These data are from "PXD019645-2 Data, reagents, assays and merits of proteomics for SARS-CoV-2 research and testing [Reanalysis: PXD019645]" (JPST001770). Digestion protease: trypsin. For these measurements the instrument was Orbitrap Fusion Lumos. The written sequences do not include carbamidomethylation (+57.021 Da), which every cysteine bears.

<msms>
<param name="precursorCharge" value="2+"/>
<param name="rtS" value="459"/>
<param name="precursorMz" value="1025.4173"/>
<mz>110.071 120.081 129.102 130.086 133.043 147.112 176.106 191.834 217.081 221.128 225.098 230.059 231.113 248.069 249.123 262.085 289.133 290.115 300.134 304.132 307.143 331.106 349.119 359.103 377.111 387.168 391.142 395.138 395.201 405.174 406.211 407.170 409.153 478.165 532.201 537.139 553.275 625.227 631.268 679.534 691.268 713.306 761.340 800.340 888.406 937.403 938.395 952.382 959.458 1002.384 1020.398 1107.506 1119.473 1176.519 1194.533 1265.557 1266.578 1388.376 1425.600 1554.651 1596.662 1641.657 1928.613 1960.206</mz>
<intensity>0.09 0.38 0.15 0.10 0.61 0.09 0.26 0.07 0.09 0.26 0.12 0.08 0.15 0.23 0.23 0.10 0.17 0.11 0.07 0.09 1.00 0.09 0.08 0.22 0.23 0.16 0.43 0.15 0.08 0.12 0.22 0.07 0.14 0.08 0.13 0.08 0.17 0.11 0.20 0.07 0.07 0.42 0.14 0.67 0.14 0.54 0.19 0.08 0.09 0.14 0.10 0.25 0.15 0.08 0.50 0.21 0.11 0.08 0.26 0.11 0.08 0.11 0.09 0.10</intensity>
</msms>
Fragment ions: y1 +K = 147.112, y2 +C = 307.143, y3 +V = 406.211, y4 +F = 553.275, y5 +C = 713.306, y6 +S = 800.340, y7 +H = 937.403, y9 +GI = 1107.506, y10 +S = 1194.533, y11 +A = 1265.557, y12 +C = 1425.600, y13 +E = 1554.651, y14 +S = 1641.657, b2 +FT = 249.123, b3 +C = 409.153, b5 +SE = 625.227, y1-H2O = 129.102, y1-NH3 = 130.086, y2-H2O = 289.133, y2-NH3 = 290.115, y10-H2O = 1176.519, b2-H2O = 231.113, b3-H2O = 391.142, a2 = 221.128, int. SE = 217.081, int. HS = 225.098, int. CS-H2O = 230.059, int. CS = 248.069, int. TC = 262.085, int. TCS-H2O = 331.106, int. TCS = 349.119, int. CSE-H2O = 359.103, int. CSE = 377.111, int. SCF = 395.138, int. SGIH = 395.201, int. CSEC = 537.139, imm. H = 110.071, imm. F = 120.081, imm. C(cam) = 133.043
ID: FTCSECASGIHSCFVCK
Est. probability: 0.99
Error: -0.6 ppm
Share of listed intensity explained: 76%
Bond coverage: 14 of 16
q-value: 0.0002
Precursor neutral mass: 2048.820 Da
Residues the ladder does not order: F1-T2, G9-I10